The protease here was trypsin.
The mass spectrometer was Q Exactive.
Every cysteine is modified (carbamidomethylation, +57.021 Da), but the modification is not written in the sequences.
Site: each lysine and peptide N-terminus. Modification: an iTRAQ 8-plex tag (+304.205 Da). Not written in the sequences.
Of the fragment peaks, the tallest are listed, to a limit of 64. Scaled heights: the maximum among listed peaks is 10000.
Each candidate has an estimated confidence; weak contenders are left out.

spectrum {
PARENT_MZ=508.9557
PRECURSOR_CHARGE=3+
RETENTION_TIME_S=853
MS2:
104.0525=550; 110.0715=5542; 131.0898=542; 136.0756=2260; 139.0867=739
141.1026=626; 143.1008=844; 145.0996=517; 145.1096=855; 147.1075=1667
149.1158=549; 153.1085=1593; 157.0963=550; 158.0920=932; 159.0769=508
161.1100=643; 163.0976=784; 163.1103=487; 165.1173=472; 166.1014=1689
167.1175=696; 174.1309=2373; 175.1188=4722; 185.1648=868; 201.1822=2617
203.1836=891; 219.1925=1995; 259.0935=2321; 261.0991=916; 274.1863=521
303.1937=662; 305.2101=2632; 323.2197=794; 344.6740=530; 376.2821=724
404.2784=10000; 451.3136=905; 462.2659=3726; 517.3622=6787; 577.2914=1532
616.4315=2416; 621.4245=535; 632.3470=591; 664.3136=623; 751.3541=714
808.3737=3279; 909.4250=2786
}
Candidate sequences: {"VIVTGSSDSTVR": "secure"}
PTMs: only the fixed ones
Molecular formula: C57[13C]7H113N18[15N]O23
Calculated mass: 1523.8462 Da
Precursor error: -0.6 ppm
Intensity explained: 52%
Bonds covered: 9 of 11
Precursor neutral mass: 1523.845 Da
Residues whose order the peaks leave open: S9-T10
Assigned peaks: 158.0920: y1-NH3; 159.0769: internal-TG; 175.1188: y1; 274.1863: y2; 305.2101: intact tag; 376.2821: a1; 404.2784: b1; 462.2659: y4; 517.3622: b2; 577.2914: y5; 616.4315: b3; 751.3541: y7; 808.3737: y8; 909.4250: y9